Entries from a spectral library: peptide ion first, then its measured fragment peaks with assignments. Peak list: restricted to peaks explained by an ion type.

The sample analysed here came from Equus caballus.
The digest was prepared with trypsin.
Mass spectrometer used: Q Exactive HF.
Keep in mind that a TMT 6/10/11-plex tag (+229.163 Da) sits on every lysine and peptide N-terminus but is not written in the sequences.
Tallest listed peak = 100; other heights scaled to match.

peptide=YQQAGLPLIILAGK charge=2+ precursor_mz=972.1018
183.149, 9 internal LP-CO
211.144, 18 internal LP
227.176, 3 internal LI
230.170, 100 tag ion
257.124, 3 internal QQ
324.228, 16 internal LPL
365.238, 17 a1
376.275, 22 y1
393.233, 45 b1
433.297, 45 y2
437.312, 10 internal LPLI
493.297, 8 a2
504.334, 41 y3
521.292, 38 b2
550.396, 3 internal PLIIL
617.418, 39 y4
621.355, 13 a3
621.433, 5 internal PLIILA
649.350, 42 b3
692.391, 8 a4
720.387, 28 b4
730.501, 27 y5
777.409, 75 b5
843.584, 15 y6
862.497, 39 a6
873.466, 3 b6-NH3
890.492, 89 b6
963.596, 8 prec-NH3++
987.550, 5 b7
1053.723, 60 y8
1072.637, 4 a8
1100.628, 26 b8
1166.810, 4 y9
1185.721, 4 a9
1186.720, 5 a9 M+1
1213.712, 21 b9
1223.836, 12 y10
1294.863, 8 y11
1326.800, 11 b10
1422.932, 3 y12
1439.882, 4 b11
1510.918, 5 b12
1550.980, 5 y13
Certainty: 99%